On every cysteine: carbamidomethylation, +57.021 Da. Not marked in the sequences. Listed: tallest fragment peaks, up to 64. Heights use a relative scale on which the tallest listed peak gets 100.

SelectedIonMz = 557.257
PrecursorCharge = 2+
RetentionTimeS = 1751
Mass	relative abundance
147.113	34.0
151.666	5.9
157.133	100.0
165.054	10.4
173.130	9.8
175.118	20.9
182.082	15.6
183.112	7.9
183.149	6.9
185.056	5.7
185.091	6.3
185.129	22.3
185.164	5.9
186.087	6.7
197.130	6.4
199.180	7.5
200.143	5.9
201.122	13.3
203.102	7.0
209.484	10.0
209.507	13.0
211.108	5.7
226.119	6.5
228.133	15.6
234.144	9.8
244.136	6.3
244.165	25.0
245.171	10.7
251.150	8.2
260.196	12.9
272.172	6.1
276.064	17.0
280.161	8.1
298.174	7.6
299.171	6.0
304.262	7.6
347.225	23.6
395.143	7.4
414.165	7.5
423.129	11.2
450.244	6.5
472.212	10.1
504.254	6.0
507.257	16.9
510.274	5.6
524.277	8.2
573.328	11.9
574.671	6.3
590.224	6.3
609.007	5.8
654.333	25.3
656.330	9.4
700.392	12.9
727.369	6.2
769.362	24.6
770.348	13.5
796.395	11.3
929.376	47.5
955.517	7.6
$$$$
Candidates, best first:
- ALCDFCSLK (prob. 99%)
Mods: only the fixed ones | Chemical formula: C47H76N12O15S2 | Calculated mass: 1112.4995 Da | Measured neutral mass: 1112.499 Da
Fragment assignments:
- y1, 147.113
- y2, 260.196
- y3, 347.225
- y4, 507.257
- y5, 654.333
- y6, 769.362
- y7, 929.376
- b2, 185.129
- a2, 157.133
- int. SL-CO, 173.130
- int. SL-H2O, 183.112
- int. SL, 201.122
- int. CD, 276.064

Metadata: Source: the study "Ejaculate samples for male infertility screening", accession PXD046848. The sample was obtained from Homo sapiens. Conditions of this sample: material: spermatozoa; clinical group: healthy normozoospermic fertile. Protein cleavage by trypsin. Measurements were performed with Q Exactive HF as the instrument.